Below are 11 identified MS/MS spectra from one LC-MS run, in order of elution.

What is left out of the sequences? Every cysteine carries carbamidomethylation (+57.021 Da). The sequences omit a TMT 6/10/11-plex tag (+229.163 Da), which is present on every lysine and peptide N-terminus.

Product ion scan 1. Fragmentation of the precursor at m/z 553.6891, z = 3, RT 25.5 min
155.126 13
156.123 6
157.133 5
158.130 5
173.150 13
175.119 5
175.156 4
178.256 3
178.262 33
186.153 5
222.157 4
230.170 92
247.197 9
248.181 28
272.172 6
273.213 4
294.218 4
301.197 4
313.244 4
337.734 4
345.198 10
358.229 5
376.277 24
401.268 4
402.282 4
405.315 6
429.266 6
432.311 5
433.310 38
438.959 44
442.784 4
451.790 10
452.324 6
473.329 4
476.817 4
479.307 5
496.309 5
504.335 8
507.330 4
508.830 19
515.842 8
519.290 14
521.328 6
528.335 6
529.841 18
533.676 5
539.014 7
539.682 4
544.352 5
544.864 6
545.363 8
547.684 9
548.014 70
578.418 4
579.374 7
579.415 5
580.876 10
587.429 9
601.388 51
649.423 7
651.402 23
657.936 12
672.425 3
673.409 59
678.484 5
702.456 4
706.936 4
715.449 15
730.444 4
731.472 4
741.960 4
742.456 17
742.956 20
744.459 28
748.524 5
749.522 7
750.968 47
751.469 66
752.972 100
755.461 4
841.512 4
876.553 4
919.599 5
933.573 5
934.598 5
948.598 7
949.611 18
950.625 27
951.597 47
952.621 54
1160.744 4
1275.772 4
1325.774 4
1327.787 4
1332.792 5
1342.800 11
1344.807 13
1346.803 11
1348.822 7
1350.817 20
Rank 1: DKVTRPGAK - secure
Mods: only the fixed ones | Precursor mass error: +0.4 ppm | Bonds covered: 7 of 8 | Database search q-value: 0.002
Peak annotations: 230.170 is whole tag, 301.197 is y4^2, 345.198 is b1, 376.277 is y1, 401.268 is b3^2, 438.959 is y8^3, 442.784 is b4-18^2, 451.790 is b4^2, 479.307 is y7^2, 504.335 is y3, 521.328 is b5-17^2, 529.841 is b5^2, 547.684 is prec-18^3, 548.014 is prec-17^3, 601.388 is y4, 649.423 is y8-17^2, 657.936 is y8^2, 702.456 is b2, 841.512 is y6-17

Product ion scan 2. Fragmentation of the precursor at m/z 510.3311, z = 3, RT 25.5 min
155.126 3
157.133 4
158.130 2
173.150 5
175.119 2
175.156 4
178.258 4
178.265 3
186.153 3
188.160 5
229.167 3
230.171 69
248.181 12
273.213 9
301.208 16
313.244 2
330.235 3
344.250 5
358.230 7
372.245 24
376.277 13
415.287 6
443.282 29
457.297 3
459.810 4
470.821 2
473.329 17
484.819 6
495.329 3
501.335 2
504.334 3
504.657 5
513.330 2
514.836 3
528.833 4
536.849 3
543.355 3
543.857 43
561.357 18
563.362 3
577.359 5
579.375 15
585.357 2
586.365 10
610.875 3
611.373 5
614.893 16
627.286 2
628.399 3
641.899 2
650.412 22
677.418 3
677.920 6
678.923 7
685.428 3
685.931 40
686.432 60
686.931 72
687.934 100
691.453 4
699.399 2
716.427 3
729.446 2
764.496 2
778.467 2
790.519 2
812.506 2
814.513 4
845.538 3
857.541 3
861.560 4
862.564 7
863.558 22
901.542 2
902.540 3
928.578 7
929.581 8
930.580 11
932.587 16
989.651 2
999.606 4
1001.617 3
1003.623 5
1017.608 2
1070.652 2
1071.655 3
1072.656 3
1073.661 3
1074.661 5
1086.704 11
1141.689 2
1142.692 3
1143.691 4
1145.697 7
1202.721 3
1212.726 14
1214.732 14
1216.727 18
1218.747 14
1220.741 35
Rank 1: AAAPAKGQK - secure
Mods: only the fixed ones | Precursor mass error: +0.6 ppm | Bonds covered: 8 of 8 | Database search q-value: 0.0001
Peak annotations: 230.171 is whole tag, 273.213 is a1, 301.208 is b1, 344.250 is a2, 372.245 is b2, 376.277 is y1, 415.287 is a3, 443.282 is b3, 459.810 is y4^2, 484.819 is b6^2, 495.329 is y5^2, 504.334 is y2, 504.657 is prec-17^3, 513.330 is b7^2, 543.857 is y6^2, 561.357 is y3, 577.359 is b8^2, 579.375 is y7^2, 611.373 is b5, 614.893 is y8^2, 989.651 is y5, 1086.704 is y6

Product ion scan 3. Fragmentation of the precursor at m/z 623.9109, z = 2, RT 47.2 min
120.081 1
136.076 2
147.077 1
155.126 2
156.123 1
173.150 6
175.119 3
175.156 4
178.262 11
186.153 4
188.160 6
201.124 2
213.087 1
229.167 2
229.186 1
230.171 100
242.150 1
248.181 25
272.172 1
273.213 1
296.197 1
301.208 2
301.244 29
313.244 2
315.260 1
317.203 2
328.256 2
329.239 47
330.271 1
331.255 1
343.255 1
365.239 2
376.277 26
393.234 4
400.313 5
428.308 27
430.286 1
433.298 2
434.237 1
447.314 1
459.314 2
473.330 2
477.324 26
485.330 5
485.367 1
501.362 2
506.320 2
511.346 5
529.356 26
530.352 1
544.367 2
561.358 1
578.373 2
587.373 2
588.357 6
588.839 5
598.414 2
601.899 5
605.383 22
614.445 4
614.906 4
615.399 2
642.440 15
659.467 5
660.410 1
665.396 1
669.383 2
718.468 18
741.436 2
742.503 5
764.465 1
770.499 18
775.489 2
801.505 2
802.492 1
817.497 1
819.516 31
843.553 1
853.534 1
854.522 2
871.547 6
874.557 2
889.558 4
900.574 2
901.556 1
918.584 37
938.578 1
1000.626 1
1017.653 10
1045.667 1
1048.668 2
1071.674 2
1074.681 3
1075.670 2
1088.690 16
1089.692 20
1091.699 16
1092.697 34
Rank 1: VVTLQTK - secure
Mods: only the fixed ones | Precursor mass error: +0.8 ppm | Bonds covered: 6 of 6 | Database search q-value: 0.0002
Peak annotations: 201.124 is int. VT, 230.171 is whole tag, 242.150 is int. LQ, 301.244 is a1, 329.239 is b1, 376.277 is y1, 400.313 is a2, 428.308 is b2, 459.314 is y2-18, 477.324 is y2, 501.362 is a3, 511.346 is b3-18, 529.356 is b3, 587.373 is y3-18, 588.357 is y3-17, 605.383 is y3, 614.445 is a4, 614.906 is prec-18^2, 615.399 is prec-17^2, 642.440 is b4, 718.468 is y4, 742.503 is a5, 770.499 is b5, 801.505 is y5-18, 802.492 is y5-17, 819.516 is y5, 843.553 is a6, 853.534 is b6-18, 854.522 is b6-17, 871.547 is b6, 900.574 is y6-18, 901.556 is y6-17, 918.584 is y6

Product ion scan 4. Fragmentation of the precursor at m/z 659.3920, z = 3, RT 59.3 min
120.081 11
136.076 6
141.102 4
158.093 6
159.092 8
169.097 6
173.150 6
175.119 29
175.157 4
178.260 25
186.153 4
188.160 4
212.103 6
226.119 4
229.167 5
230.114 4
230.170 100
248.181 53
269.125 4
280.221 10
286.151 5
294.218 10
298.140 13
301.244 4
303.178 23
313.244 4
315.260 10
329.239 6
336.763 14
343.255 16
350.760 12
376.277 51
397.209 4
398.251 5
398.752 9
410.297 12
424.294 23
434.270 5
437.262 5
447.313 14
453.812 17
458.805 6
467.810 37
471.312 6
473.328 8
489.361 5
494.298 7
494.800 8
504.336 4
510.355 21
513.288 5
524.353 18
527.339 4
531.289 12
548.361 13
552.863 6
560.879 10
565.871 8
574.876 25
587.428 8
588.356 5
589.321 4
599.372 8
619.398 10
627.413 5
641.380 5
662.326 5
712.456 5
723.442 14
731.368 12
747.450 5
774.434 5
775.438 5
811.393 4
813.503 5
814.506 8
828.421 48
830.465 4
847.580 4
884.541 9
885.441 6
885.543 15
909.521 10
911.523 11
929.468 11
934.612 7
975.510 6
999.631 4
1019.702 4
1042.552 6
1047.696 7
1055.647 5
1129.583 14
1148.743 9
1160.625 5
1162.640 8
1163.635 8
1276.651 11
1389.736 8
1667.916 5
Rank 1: KLFSLTPAEVEQR - secure
Mods: only the fixed ones | Precursor mass error: +1.7 ppm | Bonds covered: 10 of 12 | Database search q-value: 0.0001
Peak annotations: 120.081 is imm(F), 158.093 is y1-17, 175.119 is y1, 230.170 is whole tag, 286.151 is y2-17, 294.218 is b1^2, 298.140 is int. PAE, 303.178 is y2, 350.760 is b2^2, 397.209 is int. PAEV, 424.294 is b3^2, 458.805 is b4-18^2, 467.810 is b4^2, 524.353 is b5^2, 531.289 is y4, 565.871 is b6-18^2, 574.876 is b6^2, 587.428 is b1, 723.442 is b9^2, 731.368 is y6, 811.393 is y7-17, 828.421 is y7, 847.580 is b3, 929.468 is y8, 934.612 is b4, 1019.702 is a5, 1042.552 is y9, 1047.696 is b5, 1129.583 is y10, 1148.743 is b6, 1276.651 is y11, 1389.736 is y12

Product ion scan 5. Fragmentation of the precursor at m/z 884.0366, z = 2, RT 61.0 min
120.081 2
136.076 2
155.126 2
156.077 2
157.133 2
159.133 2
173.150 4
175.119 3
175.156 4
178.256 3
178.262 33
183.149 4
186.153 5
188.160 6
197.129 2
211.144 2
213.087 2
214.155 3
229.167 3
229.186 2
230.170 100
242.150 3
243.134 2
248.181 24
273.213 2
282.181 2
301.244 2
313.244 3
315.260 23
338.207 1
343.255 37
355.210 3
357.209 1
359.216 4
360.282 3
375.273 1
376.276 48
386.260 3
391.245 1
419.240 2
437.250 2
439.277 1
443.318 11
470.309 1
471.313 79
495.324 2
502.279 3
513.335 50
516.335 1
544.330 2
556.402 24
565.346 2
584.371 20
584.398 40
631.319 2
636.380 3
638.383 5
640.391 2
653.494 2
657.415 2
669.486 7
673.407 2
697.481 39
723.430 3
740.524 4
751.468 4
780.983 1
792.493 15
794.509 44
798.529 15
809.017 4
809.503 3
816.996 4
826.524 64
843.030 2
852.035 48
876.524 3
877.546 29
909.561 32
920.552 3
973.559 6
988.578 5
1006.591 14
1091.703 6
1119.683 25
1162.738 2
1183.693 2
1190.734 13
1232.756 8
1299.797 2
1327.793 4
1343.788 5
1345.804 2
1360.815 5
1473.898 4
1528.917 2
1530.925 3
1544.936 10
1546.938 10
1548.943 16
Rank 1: LQILEM(ox)PLAHK - secure
Mods: oxidation on M6 | Precursor mass error: +3.2 ppm | Bonds covered: 9 of 10 | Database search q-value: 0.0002
Peak annotations: 183.149 is int. PL-28, 211.144 is int. PL, 214.155 is int. QI-28, 230.170 is whole tag, 242.150 is int. QI, 243.134 is int. LE, 282.181 is int. PLA, 315.260 is a1, 343.255 is b1, 376.276 is y1, 419.240 is int. PLAH, 443.318 is a2, 471.313 is b2, 495.324 is y2-18, 513.335 is y2, 556.402 is a3, 584.371 is y3, 584.398 is b3, 669.486 is a4, 697.481 is b4, 794.509 is y5, 798.529 is a5, 809.503 is b5-17, 826.524 is b5, 852.035 is prec-64^2, 877.546 is y6-64, 909.561 is b6-64, 973.559 is b6, 1006.591 is y7-64, 1183.693 is b8, 1190.734 is b9-64, 1232.756 is y9-64, 1327.793 is b10-64, 1360.815 is y10-64

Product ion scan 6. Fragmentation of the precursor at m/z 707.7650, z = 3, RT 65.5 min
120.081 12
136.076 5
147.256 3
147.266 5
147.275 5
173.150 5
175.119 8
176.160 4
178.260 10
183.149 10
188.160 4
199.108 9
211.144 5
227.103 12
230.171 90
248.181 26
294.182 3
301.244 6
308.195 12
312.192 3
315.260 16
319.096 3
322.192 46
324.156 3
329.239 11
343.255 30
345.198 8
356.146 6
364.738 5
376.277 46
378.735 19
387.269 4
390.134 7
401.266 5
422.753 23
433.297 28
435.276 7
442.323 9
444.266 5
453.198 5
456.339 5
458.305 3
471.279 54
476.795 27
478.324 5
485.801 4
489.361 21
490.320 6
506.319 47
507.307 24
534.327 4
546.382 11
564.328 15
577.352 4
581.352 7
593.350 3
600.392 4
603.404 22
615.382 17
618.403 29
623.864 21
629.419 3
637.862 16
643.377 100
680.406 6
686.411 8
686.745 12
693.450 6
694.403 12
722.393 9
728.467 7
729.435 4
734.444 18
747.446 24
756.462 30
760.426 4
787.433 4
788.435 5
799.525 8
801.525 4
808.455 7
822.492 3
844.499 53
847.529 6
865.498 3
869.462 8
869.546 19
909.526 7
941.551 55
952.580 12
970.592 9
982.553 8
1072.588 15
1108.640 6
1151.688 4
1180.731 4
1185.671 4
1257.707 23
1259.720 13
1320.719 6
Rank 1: LYHILTPLPPEELK - secure
Mods: only the fixed ones | Precursor mass error: +3.8 ppm | Bonds covered: 13 of 13 | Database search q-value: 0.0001
Peak annotations: 136.076 is imm(Y), 183.149 is int. PL-28, 199.108 is int. TP, 211.144 is int. PL, 227.103 is int. PE, 230.171 is whole tag, 294.182 is int. LTP-18, 308.195 is int. PLP, 312.192 is int. LTP, 315.260 is a1, 322.192 is b3^2, 324.156 is int. PPE, 343.255 is b1, 356.146 is int. PEE, 376.277 is y1, 378.735 is b4^2, 422.753 is y5^2, 435.276 is b5^2, 453.198 is int. PPEE, 471.279 is y6^2, 476.795 is b6-18^2, 478.324 is a2, 485.801 is b6^2, 489.361 is y2, 506.319 is b2, 534.327 is b7^2, 600.392 is y3-18, 615.382 is a3, 618.403 is y3, 643.377 is b3, 728.467 is a4, 729.435 is y4-18, 747.446 is y4, 756.462 is b4, 844.499 is y5, 869.546 is b5, 941.551 is y6, 952.580 is b6-18, 970.592 is b6, 1151.688 is y8, 1180.731 is b8
Looks chimeric with: LYSEFLGK/2 at m/z 707.92, with 433.297 is y2, 546.382 is y3, 593.350 is b3, 693.450 is y4, 722.393 is b4, 822.492 is y5, 869.462 is b5, 909.526 is y6, 982.553 is b6, 1072.588 is y7

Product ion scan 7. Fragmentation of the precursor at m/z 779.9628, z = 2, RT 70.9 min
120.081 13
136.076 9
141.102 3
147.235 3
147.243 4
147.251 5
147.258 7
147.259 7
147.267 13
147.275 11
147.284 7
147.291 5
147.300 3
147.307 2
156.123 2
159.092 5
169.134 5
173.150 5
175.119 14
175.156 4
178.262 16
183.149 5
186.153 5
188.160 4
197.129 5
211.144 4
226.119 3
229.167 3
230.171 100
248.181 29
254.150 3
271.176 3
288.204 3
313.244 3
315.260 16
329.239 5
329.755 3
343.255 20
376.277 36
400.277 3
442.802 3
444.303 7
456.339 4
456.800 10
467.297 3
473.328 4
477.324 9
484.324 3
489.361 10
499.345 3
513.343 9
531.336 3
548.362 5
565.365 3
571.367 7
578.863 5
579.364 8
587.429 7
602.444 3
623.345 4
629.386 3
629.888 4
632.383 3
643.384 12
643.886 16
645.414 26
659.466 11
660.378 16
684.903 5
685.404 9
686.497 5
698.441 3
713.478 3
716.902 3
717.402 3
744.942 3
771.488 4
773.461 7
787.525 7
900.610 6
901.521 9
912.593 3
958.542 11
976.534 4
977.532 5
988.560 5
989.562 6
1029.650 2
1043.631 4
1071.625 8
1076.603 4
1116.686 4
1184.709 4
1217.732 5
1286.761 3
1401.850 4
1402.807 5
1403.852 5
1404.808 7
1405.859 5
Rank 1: LLDFNSGVPVLR - probable
Mods: only the fixed ones | Precursor mass error: +1.8 ppm | Bonds covered: 7 of 11 | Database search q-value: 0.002
Peak annotations: 120.081 is imm(F), 175.119 is y1, 230.171 is whole tag, 271.176 is y2-17, 288.204 is y2, 315.260 is a1, 343.255 is b1, 456.339 is b2, 467.297 is y4-17, 484.324 is y4, 571.367 is b3, 976.534 is b7, 977.532 is b7 13C, 988.560 is y9

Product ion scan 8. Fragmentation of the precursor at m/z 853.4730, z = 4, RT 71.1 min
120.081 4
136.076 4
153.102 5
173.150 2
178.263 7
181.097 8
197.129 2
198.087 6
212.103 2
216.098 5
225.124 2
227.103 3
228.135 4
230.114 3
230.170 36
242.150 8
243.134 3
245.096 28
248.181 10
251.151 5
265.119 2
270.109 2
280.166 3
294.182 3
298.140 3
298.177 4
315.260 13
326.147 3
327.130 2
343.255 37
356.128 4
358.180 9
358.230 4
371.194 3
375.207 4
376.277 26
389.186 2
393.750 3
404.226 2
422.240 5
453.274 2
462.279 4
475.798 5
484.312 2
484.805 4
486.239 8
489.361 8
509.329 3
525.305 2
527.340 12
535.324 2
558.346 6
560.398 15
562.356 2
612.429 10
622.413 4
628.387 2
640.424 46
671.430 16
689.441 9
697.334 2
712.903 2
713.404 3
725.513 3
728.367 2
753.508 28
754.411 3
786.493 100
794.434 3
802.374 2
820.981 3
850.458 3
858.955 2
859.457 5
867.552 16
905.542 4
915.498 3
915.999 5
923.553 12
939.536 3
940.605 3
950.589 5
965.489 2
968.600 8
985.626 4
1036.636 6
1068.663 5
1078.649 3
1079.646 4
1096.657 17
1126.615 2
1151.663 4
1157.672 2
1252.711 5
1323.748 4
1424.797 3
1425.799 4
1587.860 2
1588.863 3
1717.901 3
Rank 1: IPSLLNTQPM(ox)LQLEYTATDLHPEALK - secure
Mods: oxidation on M10 | Precursor mass error: +1.6 ppm | Bonds covered: 21 of 25 | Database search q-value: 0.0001
Peak annotations: 136.076 is imm(Y), 198.087 is int. NT-18, 212.103 is int. TQ-18, 216.098 is int. NT, 225.124 is int. LE-18, 227.103 is int. PE, 228.135 is int. LN, 230.114 is int. TQ, 230.170 is whole tag, 242.150 is int. LQ, 243.134 is int. LE, 245.096 is int. PM(ox), 251.151 is int. LH, 265.119 is int. YT, 280.166 is int. PSL-18, 298.140 is int. PEA, 298.177 is int. PSL, 315.260 is a1, 343.255 is b1, 358.180 is int. PM(ox)L, 371.194 is int. QLE, 376.277 is y1, 389.186 is int. M(ox)LQ, 393.750 is y5^2, 453.274 is y6-18^2, 462.279 is y6^2, 486.239 is int. QPM(ox)L, 489.361 is y2, 509.329 is b3-18, 525.305 is int. PSLLN, 527.340 is b3, 560.398 is y3, 612.429 is a4, 622.413 is b4-18, 640.424 is b4, 671.430 is y4-18, 689.441 is y4, 712.903 is y11^2, 713.404 is y11^2 13C, 725.513 is a5, 728.367 is int. PM(ox)LQLE, 753.508 is b5, 786.493 is y5, 794.434 is y12^2, 858.955 is y13^2, 859.457 is y13^2 13C, 867.552 is b6, 905.542 is y6-18, 915.498 is y14^2, 915.999 is y14^2 13C, 923.553 is y6, 940.605 is a7, 950.589 is b7-18, 968.600 is b7, 1036.636 is y7, 1068.663 is a8, 1078.649 is b8-18, 1079.646 is b8-18 13C, 1096.657 is b8, 1151.663 is y8, 1252.711 is y9, 1323.748 is y10, 1424.797 is y11, 1425.799 is y11 13C, 1587.860 is y12, 1588.863 is y12 13C

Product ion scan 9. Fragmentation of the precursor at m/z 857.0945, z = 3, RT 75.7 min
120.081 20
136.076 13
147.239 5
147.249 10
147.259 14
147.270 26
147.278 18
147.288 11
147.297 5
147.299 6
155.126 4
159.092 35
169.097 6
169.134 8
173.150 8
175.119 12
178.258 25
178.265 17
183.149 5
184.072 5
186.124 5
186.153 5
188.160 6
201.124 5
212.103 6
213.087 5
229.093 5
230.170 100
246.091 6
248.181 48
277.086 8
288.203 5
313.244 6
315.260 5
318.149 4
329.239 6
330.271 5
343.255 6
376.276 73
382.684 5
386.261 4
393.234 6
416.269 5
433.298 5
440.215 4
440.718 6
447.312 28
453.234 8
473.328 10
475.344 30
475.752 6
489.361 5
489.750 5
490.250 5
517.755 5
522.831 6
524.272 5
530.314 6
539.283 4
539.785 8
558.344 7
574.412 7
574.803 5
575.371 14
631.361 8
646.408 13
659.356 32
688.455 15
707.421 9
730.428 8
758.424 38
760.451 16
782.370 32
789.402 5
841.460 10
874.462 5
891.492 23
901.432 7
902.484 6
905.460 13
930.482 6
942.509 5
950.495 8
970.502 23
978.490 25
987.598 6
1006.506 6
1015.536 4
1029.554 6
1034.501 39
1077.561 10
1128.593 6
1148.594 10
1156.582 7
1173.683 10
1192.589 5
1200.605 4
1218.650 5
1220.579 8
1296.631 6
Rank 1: SVNEVM(ox)EWMNNVMNAQAK - secure
Mods: oxidation on M6 | Precursor mass error: +3.0 ppm | Bonds covered: 14 of 17 | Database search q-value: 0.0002
Peak annotations: 159.092 is imm(W), 230.170 is whole tag, 376.276 is y1, 416.269 is b2, 447.312 is y2, 530.314 is b3, 558.344 is y3-17, 575.371 is y3, 631.361 is a4, 646.408 is y4, 659.356 is b4, 730.428 is a5, 758.424 is b5, 760.451 is y5, 841.460 is b6-64, 874.462 is y6-17, 891.492 is y6, 905.460 is b6, 970.502 is b7-64, 1006.506 is a7, 1034.501 is b7, 1156.582 is b8-64, 1192.589 is a8, 1218.650 is y9, 1220.579 is b8
Looks chimeric with: YMNSGPVVAM(ox)VWEGLNVVK/3 at m/z 856.46, with 475.344 is y2, 524.272 is b2, 574.412 is y3, 688.455 is y4, 782.370 is b5, 978.490 is b7, 987.598 is y7, 1077.561 is b8, 1148.594 is b9, 1173.683 is y8

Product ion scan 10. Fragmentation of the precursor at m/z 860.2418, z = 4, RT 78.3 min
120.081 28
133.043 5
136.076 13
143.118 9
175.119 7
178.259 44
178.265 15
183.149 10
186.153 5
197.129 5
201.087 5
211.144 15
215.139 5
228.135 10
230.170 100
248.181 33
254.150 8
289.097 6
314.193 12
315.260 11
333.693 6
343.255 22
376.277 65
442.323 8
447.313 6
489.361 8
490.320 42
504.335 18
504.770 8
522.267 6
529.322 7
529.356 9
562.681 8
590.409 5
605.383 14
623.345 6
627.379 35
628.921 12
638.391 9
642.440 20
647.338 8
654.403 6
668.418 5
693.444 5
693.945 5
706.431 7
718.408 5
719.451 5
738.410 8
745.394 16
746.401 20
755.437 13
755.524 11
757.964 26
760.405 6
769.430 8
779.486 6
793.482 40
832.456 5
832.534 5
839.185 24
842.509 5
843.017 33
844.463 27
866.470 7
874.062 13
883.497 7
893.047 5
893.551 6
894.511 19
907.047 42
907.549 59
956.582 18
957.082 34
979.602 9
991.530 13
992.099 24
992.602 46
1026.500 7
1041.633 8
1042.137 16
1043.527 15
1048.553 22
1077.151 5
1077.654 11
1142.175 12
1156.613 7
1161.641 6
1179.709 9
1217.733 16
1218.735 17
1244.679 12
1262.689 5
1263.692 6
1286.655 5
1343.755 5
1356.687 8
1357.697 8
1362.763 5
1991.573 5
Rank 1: IVSLLSGKEEAVQVAVAELCQQHNK - secure
Mods: only the fixed ones | Precursor mass error: +1.8 ppm | Bonds covered: 22 of 24 | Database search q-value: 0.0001
Peak annotations: 133.043 is imm(C(cam)), 230.170 is whole tag, 314.193 is y3^2, 315.260 is a1, 343.255 is b1, 376.277 is y1, 442.323 is b2, 490.320 is y2, 522.267 is y6^2, 529.356 is b3, 627.379 is y3, 628.921 is b8^2, 642.440 is b4, 693.444 is b9^2, 693.945 is b9^2 13C, 738.410 is y4-17, 755.437 is y4, 755.524 is b5, 757.964 is b10^2, 793.482 is b11^2, 843.017 is b12^2, 866.470 is y5-17, 883.497 is y5, 907.047 is b13^2, 907.549 is b13^2 13C, 956.582 is b14^2, 957.082 is b14^2 13C, 992.099 is b15^2, 992.602 is b15^2 13C, 1026.500 is y6-17, 1041.633 is b16^2, 1042.137 is b16^2 13C, 1043.527 is y6, 1077.151 is b17^2, 1077.654 is b17^2 13C, 1156.613 is y7, 1356.687 is y9, 1357.697 is y9 13C
Looks chimeric with: LTGEDVFGITVPLITSTTGAK/3 at m/z 860.16, with 447.313 is y2, 504.335 is y3, 605.383 is y4, 706.431 is y5, 745.394 is b5, 844.463 is b6, 894.511 is y7, 991.530 is b7, 1048.553 is b8, 1161.641 is b9, 1217.733 is y10, 1262.689 is b10

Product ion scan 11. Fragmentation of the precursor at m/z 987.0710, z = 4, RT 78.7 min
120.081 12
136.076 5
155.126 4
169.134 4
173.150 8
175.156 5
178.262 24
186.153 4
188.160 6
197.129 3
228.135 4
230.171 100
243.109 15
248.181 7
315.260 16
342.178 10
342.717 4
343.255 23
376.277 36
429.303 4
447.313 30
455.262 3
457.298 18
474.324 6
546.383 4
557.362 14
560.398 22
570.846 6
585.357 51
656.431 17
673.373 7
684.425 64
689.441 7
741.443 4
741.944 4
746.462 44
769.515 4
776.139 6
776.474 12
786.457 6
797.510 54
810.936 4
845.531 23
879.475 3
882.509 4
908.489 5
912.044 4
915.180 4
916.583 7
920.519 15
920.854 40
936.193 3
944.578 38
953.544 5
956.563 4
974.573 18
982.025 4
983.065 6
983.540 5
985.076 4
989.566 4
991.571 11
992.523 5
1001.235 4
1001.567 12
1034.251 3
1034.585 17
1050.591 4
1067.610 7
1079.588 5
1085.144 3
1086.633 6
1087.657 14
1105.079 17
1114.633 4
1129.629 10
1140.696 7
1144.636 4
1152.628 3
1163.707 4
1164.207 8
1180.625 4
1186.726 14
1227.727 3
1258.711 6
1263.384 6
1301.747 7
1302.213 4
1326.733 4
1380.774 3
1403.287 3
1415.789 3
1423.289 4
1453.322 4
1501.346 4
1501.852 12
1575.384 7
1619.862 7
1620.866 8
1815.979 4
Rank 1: LNQVIFPVSYNDKFYKDVLEVGELAK - secure
Mods: only the fixed ones | Precursor mass error: +1.9 ppm | Bonds covered: 20 of 25 | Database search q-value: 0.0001
Peak annotations: 120.081 is imm(F), 136.076 is imm(Y), 169.134 is int. PV-28, 197.129 is int. PV, 228.135 is int. QV, 230.171 is whole tag, 243.109 is int. NQ, 315.260 is a1, 342.178 is int. NQV, 343.255 is b1, 376.277 is y1, 429.303 is a2, 447.313 is y2, 455.262 is int. NQVI, 457.298 is b2, 557.362 is a3, 560.398 is y3, 585.357 is b3, 656.431 is a4, 684.425 is b4, 689.441 is y4, 746.462 is y5, 769.515 is a5, 776.139 is y14^3, 776.474 is y14^3 13C, 797.510 is b5, 845.531 is y6, 916.583 is a6, 920.519 is b17^3, 920.854 is b17^3 13C, 944.578 is b6, 953.544 is b18^3, 956.563 is y7-18, 974.573 is y7, 985.076 is y13^2, 1001.235 is y20^3, 1001.567 is y20^3 13C, 1034.251 is b20^3, 1087.657 is y8, 1140.696 is b8, 1163.707 is y14^2, 1164.207 is y14^2 13C, 1186.726 is y9, 1227.727 is b9, 1301.747 is y10, 1403.287 is y18^2, 1501.346 is y20^2, 1501.852 is y20^2 13C, 1619.862 is b12, 1620.866 is b12 13C

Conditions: This sample is of Cricetulus griseus origin. RIPA lysis, DTT/iodoacetamide, SP3 cleanup, on-bead trypsin digestion, TMT10plex labelling, pooling, basic reversed-phase fractionation into 24 fractions; nanoLC C18 90 min gradient, Orbitrap Fusion Lumos, data-dependent top-15 HCD MS2. Conditions of this sample: tmt channels: CHO-K1-IgG cells, CHL-YN-IgG cells, lung tissue (triplicates); fraction: 24. Peptides were generated by digestion with trypsin. These are HCD spectra acquired on Orbitrap Fusion Lumos.